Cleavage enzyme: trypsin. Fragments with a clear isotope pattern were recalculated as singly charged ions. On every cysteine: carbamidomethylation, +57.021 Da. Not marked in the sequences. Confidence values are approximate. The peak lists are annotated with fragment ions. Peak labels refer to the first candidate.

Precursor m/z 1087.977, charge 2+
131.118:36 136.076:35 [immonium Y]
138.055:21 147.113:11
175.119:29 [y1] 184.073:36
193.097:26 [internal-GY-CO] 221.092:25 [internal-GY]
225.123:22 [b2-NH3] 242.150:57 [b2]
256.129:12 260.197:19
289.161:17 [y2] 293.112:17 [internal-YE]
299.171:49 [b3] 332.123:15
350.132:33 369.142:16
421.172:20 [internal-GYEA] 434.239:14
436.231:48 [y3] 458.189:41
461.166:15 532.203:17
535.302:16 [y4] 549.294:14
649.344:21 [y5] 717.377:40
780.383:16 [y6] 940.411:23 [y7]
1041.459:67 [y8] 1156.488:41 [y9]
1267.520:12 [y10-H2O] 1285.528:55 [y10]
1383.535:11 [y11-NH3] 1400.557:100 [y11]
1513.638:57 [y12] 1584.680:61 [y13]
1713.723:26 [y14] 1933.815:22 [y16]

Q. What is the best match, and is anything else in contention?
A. LQGYEALDEDTCMNVFNR - 99%